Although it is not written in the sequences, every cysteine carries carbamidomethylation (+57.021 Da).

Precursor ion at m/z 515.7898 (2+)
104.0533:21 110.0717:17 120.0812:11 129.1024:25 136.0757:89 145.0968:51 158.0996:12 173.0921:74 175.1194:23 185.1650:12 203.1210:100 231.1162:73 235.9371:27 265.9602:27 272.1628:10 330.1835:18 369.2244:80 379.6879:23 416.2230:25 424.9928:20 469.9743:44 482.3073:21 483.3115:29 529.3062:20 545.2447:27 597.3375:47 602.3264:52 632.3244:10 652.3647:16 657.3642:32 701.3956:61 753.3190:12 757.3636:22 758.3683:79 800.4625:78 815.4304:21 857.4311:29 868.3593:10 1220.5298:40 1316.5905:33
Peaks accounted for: imm(M) 104.0533, y1-H2O 129.1024, a2 203.1210, b2 231.1162, b3 330.1835, y7 602.3264, y8 701.3956, y9 800.4625
Best match: MVVVGNGAVGK (very likely)
Elemental formula: C44H79N13O13S; Precursor error: +0.9 ppm; Matched intensity: 30%; Backbone bonds with an ion: 3 of 10; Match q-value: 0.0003; Protein match: Ras-related protein Rab-23 (RAB23, Q9ULC3); Precursor neutral mass: 1029.565 Da

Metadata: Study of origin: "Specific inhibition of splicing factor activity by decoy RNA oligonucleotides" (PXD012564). Organism: Homo sapiens. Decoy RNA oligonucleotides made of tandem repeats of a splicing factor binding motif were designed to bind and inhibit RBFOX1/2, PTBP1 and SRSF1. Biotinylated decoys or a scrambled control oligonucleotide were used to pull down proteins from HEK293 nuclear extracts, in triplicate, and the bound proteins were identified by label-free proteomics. Sample details: strain: HEK293; material: nuclear extract; extract: biotinylated RNA oligonucleotide pull-down. Peptides were generated by digestion with trypsin. Analysis was carried out on Q Exactive. Where isotope peaks gave a fragment's charge, it was converted to its singly charged m/z.